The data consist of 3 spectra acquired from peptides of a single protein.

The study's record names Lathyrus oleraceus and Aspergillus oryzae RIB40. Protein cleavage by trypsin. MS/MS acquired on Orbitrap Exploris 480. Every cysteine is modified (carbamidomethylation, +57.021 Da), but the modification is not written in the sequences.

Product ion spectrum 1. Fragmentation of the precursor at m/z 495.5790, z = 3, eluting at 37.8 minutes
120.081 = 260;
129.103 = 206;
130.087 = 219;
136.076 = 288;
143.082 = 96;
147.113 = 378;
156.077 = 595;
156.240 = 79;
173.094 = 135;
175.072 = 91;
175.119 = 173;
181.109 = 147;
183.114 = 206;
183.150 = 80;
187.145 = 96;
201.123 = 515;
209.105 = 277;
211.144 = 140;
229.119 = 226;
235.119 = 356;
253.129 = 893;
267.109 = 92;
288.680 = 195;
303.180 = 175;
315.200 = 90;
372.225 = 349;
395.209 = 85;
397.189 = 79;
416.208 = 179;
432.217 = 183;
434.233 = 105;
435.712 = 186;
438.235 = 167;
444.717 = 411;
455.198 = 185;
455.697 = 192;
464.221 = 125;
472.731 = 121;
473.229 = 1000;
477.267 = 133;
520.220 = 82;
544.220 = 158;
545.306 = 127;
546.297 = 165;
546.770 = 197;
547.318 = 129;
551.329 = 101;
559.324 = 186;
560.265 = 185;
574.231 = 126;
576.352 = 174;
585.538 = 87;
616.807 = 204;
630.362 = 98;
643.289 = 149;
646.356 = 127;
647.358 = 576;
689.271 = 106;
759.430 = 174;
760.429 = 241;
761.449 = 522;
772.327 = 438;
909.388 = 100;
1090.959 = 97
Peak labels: {"y2": 253.129, "y1": 156.077, "b7": 772.327, "y2-H2O": 235.119, "Imm-Y": 136.076, "b2": 209.105, "b11++": 616.807, "y5++": 288.680, "b8++ iso1": 455.697, "b8++": 455.198, "b10++": 560.265, "y5": 576.352, "b5": 544.220, "b6": 643.289, "a2": 181.109, "b8": 909.388}
Plausible peptides:
1) HAGYDVEHPIIPH, 0.99

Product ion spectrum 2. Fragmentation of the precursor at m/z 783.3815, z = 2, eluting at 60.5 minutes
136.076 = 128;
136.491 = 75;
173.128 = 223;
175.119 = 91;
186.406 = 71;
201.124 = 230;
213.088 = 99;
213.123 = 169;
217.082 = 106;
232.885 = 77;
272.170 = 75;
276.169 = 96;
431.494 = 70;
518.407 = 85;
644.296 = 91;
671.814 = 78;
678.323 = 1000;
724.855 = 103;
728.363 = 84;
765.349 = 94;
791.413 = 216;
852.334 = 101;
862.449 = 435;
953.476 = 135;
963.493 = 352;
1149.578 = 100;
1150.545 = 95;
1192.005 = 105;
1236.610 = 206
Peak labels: {"y5": 678.323, "y7": 862.449, "y8": 963.493, "b2": 201.124, "a2": 173.128, "y6": 791.413, "y10": 1236.610, "Imm-Y": 136.076, "internal ES": 217.082, "y9": 1149.578, "y1": 175.119}
Plausible peptides:
1) SLESWTAIPYNER, 0.99

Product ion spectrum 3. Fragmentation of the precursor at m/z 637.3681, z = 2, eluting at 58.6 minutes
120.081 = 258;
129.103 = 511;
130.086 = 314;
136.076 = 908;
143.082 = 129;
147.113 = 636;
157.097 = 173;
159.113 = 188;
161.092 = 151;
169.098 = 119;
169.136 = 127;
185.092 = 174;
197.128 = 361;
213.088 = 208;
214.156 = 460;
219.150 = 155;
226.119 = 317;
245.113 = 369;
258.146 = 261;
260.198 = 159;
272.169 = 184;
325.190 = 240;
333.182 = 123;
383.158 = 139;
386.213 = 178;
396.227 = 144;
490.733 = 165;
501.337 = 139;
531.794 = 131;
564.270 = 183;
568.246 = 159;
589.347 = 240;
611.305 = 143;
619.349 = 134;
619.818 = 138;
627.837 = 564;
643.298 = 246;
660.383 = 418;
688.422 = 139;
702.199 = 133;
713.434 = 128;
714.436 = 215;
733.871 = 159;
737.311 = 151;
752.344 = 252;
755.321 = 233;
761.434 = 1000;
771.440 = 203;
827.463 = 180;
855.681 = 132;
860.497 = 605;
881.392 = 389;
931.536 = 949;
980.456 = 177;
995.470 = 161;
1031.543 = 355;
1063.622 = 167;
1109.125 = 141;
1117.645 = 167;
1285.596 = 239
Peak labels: {"y7": 761.434, "y9": 931.536, "y8": 860.497, "a2": 129.103, "y6": 660.383, "b3-H2O": 226.119, "internal SVA": 258.146, "Imm-F": 120.081, "b4-H2O": 325.190, "y5": 589.347, "b2": 157.097, "y11": 1117.645, "b5-H2O": 396.227}
Plausible peptides:
1) GVSVAVTAPAVFR, 0.99

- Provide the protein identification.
  hydroxyacid-oxoacid transhydrogenase (AO090003000243, Q2ULW4, Aspergillus oryzae).

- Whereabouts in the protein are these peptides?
  SLESWTAIPYNER (272-284), HAGYDVEHPIIPH (370-382), GVSVAVTAPAVFR (383-395).

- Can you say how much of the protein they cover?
  Coverage 8% (39/497 residues).